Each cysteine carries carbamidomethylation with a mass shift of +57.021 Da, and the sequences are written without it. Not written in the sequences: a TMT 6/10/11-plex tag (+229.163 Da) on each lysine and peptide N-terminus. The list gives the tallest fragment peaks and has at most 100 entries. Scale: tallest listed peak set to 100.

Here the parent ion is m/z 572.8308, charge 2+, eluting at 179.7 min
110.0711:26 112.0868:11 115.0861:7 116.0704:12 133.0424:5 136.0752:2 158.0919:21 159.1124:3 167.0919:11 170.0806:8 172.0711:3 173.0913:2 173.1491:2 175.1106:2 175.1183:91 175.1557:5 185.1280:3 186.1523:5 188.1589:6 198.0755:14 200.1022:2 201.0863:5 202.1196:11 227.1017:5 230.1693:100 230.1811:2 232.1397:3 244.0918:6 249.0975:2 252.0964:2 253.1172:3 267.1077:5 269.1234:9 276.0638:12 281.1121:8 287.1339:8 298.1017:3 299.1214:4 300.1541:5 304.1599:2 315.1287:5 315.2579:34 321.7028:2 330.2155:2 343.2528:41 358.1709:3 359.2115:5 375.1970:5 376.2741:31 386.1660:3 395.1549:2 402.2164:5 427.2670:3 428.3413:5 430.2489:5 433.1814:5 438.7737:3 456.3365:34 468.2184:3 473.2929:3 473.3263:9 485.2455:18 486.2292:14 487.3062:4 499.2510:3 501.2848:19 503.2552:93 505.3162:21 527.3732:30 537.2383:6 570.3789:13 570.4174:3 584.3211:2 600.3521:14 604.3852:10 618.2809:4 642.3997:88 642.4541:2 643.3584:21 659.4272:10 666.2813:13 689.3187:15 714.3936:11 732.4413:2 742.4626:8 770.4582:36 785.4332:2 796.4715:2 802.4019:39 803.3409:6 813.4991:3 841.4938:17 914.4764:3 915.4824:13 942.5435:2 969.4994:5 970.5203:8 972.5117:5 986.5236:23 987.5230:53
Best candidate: ILADQAER
Match confidence: 0.99
Modifications: only the fixed ones
Error: +1.7 ppm
Explained intensity: 58%
Source protein: Flagellar associated protein (CHLRE_03g171900v5, A0A2K3DX53)
Residues: 286-293
Species: Chlamydomonas reinhardtii
Order not shown by the fragments: none
Explained peaks:
175.1183: y1
304.1599: y2
375.1970: y3
503.2552: y4
618.2809: y5
689.3187: y6
802.4019: y7
343.2528: b1
456.3365: b2
527.3732: b3
642.3997: b4
770.4582: b5
841.4938: b6
158.0919: y1-NH3
287.1339: y2-NH3
358.1709: y3-NH3
485.2455: y4-H2O
486.2292: y4-NH3
315.2579: a1
428.3413: a2
742.4626: a5
813.4991: a6
173.0913: int(AE-CO)
185.1280: int(LA)
200.1022: int(QA)
201.0863: int(AE)
244.0918: int(DQ)
300.1541: int(LAD)
315.1287: int(ADQ)
386.1660: int(ADQA)
112.0868: imm. R-NH3
230.1693: cleaved tag

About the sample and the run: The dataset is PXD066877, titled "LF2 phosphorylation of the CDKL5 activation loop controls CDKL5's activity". The origin of the sample is Chlamydomonas reinhardtii. The sample: method: TMT 6-plex, Q Exactive Plus. The peptides come from proteins digested with trypsin. Fragmentation by HCD.